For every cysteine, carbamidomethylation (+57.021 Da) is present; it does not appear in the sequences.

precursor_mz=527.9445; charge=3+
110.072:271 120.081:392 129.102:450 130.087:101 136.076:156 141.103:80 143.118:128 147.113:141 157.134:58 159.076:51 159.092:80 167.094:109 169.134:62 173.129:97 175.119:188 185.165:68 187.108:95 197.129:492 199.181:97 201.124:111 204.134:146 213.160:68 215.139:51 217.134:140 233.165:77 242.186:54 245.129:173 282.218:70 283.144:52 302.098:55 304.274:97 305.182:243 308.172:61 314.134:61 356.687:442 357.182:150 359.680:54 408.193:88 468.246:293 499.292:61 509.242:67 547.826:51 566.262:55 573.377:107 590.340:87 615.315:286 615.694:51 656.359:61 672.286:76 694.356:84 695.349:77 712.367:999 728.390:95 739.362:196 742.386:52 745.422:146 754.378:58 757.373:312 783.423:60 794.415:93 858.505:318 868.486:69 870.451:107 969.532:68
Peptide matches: {"IKDPSESLPFYTGK": "99%"}
Elemental formula: C73H112N16O23
Monoisotopic mass: 1580.8086 Da
Mass error: +1.9 ppm
Explained intensity: 58%
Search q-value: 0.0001
Organism: Toxoplasma gondii
Residues the ladder does not order: I1-K2, D3-S7
Peak identities: 147.113 y1 | 204.134 y2 | 305.182 y3 | 468.246 y4 | 615.315 y5 | 712.367 y6 | 356.687 y6++ | 242.186 b2 | 757.373 b7 | 870.451 b8 | 129.102 y1-H2O | 130.087 y1-NH3 | 187.108 y2-NH3 | 694.356 y6-H2O | 739.362 b7-H2O | 159.076 int. TG | 173.129 int. SL-CO | 201.124 int. SL | 217.134 int. PF-CO | 245.129 int. PF | 314.134 int. PSE | 408.193 int. PFY | 509.242 int. PFYT | 566.262 int. PFYTG | 120.081 imm(F) | 136.076 imm(Y)

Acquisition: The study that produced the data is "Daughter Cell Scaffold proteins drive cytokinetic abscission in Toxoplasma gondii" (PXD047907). The sample under study is from Toxoplasma gondii GT1. Sample details: material: tachyzoites. Cleaved with trypsin. Spectra from Q Exactive.